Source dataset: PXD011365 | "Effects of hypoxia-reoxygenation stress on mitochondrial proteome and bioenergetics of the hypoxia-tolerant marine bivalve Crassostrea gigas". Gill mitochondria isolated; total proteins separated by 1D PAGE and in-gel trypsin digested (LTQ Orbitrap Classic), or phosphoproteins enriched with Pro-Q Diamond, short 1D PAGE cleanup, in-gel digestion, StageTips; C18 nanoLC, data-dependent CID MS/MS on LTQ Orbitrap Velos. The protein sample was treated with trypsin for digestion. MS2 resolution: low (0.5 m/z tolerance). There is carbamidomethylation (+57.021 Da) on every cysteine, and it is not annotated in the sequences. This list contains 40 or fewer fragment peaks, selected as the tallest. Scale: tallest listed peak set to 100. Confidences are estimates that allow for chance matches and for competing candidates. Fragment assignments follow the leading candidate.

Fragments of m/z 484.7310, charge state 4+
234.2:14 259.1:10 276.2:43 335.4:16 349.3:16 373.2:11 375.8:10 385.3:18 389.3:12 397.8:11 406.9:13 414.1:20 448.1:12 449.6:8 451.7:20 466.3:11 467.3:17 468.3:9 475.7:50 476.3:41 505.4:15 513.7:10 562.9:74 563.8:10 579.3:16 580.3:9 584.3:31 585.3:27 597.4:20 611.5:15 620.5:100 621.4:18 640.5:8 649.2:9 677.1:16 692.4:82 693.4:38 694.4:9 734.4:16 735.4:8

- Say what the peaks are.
  b6 2+ at 349.3, y9 3+ at 375.8, y3 at 389.3, b7 2+ at 406.9, y10 3+ at 414.1, y8 2+ at 505.4, y9 2+ at 562.9, b10 2+ at 579.3, b5 at 584.3, y10 2+ at 620.5, y11 2+ at 677.1, y12 2+ at 734.4

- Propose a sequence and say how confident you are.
  AHFLDLDDDDDKFNKK (firm, 99%)

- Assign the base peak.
  The ion y10 2+ accounts for m/z 620.5: the last 10 residues (DDDDDKFNKK), charge 2+.

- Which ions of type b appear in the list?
  b5, b6, b7 and b10.